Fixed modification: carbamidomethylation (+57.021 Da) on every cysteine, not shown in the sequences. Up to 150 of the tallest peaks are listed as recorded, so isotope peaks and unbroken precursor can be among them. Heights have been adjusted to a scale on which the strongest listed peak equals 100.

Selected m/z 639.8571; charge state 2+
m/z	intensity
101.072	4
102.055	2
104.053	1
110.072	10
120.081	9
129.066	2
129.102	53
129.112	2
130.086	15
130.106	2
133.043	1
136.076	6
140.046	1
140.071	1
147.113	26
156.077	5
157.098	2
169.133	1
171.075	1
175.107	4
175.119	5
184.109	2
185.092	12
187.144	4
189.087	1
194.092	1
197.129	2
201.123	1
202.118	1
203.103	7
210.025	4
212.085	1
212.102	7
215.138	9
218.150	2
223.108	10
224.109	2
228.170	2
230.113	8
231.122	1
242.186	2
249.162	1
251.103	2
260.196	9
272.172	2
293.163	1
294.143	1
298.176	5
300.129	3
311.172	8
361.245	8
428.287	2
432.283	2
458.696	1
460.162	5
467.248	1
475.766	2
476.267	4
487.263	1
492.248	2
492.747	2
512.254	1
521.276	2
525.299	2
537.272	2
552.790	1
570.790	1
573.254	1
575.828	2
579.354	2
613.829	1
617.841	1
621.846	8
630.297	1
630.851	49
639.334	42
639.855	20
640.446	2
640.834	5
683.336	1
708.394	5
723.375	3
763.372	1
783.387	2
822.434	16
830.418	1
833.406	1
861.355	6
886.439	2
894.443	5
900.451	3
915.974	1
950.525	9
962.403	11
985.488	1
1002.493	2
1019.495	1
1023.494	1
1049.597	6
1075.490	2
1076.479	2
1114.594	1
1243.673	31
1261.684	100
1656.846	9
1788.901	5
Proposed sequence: QTVKNEFATLK
Estimated confidence: firm, 99%
Other possibilities: none
Formula: C57H95N15O18; Calculated mass: 1277.6980 Da; Source protein: Uncharacterized protein (NEMVEDRAFT_v1g247512, A7SUN8); Protein's organism: Nematostella vectensis; Neutral mass: 1277.700 Da
Fragment matches: 101.072 a1; 102.055 immonium E; 120.081 immonium F; 129.102 y1-H2O; 130.086 y1-NH3; 130.106 y1-H2O iso1; 147.113 y1; 202.118 a2; 212.102 b2-H2O; 230.113 b2; 242.186 y2-H2O; 260.196 y2; 311.172 b3-H2O; 361.245 y3; 432.283 y4; 467.248 y8-NH3++; 475.766 y8++; 525.299 y9++; 575.828 y10++; 579.354 y5; 630.851 parent-H2O++; 639.855 parent++; 683.336 b6-NH3; 708.394 y6; 822.434 y7; 830.418 b7-NH3; 900.451 b8-H2O; 950.525 y8; 1002.493 b9-NH3; 1019.495 b9; 1049.597 y9; 1114.594 b10-H2O

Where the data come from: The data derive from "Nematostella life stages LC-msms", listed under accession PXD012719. Sample species: Nematostella vectensis. The protease used was trypsin. Note that the instrument was Q Exactive. The peak lists were processed by MaxQuant, which moves fragments of known charge to their 1+ m/z.